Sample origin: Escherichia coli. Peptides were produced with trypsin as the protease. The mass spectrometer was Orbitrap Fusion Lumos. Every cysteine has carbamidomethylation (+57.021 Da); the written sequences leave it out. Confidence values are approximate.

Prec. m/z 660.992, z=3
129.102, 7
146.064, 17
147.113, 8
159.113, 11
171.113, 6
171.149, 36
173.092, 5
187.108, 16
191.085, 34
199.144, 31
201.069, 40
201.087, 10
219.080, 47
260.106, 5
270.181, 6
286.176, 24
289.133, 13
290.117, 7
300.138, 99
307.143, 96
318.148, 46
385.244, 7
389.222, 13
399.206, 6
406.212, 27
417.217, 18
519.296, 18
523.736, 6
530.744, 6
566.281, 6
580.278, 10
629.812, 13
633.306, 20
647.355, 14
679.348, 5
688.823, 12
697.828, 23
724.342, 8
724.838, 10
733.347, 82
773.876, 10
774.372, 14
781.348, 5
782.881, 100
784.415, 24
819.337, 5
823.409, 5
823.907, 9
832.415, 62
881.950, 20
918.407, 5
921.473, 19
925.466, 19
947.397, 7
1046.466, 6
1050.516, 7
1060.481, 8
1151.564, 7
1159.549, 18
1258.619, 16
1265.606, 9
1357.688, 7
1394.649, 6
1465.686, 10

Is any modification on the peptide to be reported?
Negative.

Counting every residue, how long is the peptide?
Its length is 17 residues.

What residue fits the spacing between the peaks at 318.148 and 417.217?
Observed 99.069, residue mass 99.068, matched to valine (V).

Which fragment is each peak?
147.113 → y(1)+ +K
307.143 → y(2)+ +C
406.212 → y(3)+ +V
519.296 → y(4)+ +L
647.355 → y(5)+ +Q
784.415 → y(6)+ +H
921.473 → y(7)+ +H
1050.516 → y(8)+ +E
1151.564 → y(9)+ +T
1265.606 → y(10)+ +N
633.306 → y(10)++
1394.649 → y(11)+ +E
697.828 → y(11)++
1465.686 → y(12)+ +A
733.347 → y(12)++
782.881 → y(13)++ +V
832.415 → y(14)++ +V
881.950 → y(15)++ +V
925.466 → y(16)++ +S
219.080 → b(2)+ +MS
318.148 → b(3)+ +V
417.217 → b(4)+ +V
129.102 → y(1)-H2O+
289.133 → y(2)-H2O+
290.117 → y(2)-NH3+
688.823 → y(11)-H2O++
724.342 → y(12)-H2O++
724.838 → y(12)-NH3++
773.876 → y(13)-H2O++
774.372 → y(13)-NH3++
823.409 → y(14)-H2O++
823.907 → y(14)-NH3++
201.069 → b(2)-H2O+
300.138 → b(3)-H2O+
399.206 → b(4)-H2O+
191.085 → a(2)+
389.222 → a(4)+
159.113 → int SV-CO
171.113 → int VA
171.149 → int VV-CO
173.092 → int AE-CO
187.108 → int SV
199.144 → int VV
201.087 → int AE
260.106 → int VC
270.181 → int VVA
286.176 → int SVV
385.244 → int SVVV

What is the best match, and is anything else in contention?
MSVVVAENTEHHQLVCK - 99%